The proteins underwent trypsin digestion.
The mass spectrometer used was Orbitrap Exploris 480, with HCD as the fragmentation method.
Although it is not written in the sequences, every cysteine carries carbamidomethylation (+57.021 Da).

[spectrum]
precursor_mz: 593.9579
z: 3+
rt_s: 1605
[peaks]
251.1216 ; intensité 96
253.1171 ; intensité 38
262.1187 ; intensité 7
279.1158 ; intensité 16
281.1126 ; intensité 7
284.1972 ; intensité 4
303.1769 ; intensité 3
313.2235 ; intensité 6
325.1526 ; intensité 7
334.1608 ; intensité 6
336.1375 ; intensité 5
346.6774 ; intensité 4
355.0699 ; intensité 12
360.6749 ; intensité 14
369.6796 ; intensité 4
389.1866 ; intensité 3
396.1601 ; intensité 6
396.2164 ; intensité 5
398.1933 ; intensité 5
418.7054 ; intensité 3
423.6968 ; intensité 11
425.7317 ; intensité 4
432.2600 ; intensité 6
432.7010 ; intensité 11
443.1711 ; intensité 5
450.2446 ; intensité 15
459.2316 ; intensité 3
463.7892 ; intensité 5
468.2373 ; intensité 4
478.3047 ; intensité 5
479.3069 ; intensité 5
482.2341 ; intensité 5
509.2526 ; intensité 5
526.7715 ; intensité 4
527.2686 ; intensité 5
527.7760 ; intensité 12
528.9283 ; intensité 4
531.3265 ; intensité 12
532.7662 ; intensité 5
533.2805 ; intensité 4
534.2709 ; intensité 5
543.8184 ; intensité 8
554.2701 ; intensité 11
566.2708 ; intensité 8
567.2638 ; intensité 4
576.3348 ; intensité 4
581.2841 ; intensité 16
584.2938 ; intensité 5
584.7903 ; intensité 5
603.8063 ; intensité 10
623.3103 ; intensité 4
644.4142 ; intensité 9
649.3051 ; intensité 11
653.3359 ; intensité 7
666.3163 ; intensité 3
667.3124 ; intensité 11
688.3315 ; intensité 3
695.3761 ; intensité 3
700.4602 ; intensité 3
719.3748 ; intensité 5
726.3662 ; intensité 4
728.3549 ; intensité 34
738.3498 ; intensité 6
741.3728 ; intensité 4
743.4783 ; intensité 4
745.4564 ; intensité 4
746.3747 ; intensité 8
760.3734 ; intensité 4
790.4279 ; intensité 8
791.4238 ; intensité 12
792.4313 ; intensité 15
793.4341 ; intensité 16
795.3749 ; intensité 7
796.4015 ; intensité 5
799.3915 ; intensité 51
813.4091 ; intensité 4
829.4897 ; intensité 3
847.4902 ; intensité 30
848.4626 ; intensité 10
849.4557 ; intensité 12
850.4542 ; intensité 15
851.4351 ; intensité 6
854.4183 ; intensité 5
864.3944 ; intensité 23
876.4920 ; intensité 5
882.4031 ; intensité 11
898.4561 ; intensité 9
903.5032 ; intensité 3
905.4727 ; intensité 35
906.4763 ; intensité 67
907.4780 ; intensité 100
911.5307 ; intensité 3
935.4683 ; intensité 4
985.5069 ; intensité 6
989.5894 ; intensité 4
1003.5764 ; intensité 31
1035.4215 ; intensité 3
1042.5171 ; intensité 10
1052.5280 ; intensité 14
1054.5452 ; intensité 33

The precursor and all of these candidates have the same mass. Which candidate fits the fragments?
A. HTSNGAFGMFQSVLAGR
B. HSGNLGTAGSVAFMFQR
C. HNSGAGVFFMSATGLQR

B, HSGNLGTAGSVAFMFQR. b and y ions with a match: 2 for A, 19 for B and 2 for C.

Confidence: very strong
Matched peaks:
y2	303.1769
b7-H2O^2	325.1526
b7^2	334.1608
b8-H2O^2	360.6749
b8^2	369.6796
b9-H2O^2	389.1866
b4	396.1601
b9^2	398.1933
b10-H2O^2	432.7010
y3	450.2446
b11-H2O^2	482.2341
b5	509.2526
b6	566.2708
y4	581.2841
b7-H2O	649.3051
b7	667.3124
y5	728.3549
b8	738.3498
y14-NH3^2	741.3728
b9	795.3749
y6	799.3915
b10-H2O	864.3944
b10	882.4031
y7	898.4561
y8	985.5069
y9	1042.5171
b12	1052.5280